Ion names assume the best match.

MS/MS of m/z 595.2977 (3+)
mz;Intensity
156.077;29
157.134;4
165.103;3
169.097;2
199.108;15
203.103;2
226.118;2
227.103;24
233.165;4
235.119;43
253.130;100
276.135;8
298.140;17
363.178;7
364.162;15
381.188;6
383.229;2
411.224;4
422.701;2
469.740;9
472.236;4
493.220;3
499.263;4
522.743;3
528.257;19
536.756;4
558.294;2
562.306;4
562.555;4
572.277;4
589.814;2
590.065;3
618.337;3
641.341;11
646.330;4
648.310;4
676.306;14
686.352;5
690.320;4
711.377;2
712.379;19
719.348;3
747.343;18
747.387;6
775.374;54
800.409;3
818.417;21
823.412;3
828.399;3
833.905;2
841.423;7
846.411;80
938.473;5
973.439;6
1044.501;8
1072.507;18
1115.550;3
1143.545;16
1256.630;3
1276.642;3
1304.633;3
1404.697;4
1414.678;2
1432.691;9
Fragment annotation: 156.077 [y1], 253.130 [y2], 381.188 [y3], 528.257 [y4], 641.341 [y5], 712.379 [y6], 841.423 [y7], 938.473 [y8], 469.740 [y8 2+], 499.263 [b5], 646.330 [b6], 775.374 [b7], 846.411 [b8], 472.236 [b9 2+], 1072.507 [b10], 536.756 [b10 2+], 1143.545 [b11], 572.277 [b11 2+], 1256.630 [b12], 235.119 [y2-H2O], 363.178 [y3-H2O], 364.162 [y3-NH3], 823.412 [y7-H2O], 833.905 [y15-H2O 2+], 828.399 [b8-H2O], 618.337 [a6], 818.417 [a8], 1115.550 [a11], 169.097 [internal-AP], 199.108 [internal-PE-CO], 226.118 [internal-QP], 227.103 [internal-PE], 276.135 [internal-FQ], 298.140 [internal-EAP], 411.224 [internal-PEAL], 558.294 [internal-PEALF], 686.352 [internal-PEALFQ]
Assignment: VGGERFEAPEALFQPH
Certainty: 99%
Other candidates: none found
Chemical formula: C81H118N22O24 | Mass error: +1.3 ppm | Explained intensity: 82% | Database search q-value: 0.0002 | Precursor neutral mass: 1782.871 Da | Order not fixed by the main ion series: V1-R5

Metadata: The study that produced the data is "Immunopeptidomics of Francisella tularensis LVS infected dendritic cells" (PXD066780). Protease digestion: not performed. The measurements were made on Q Exactive.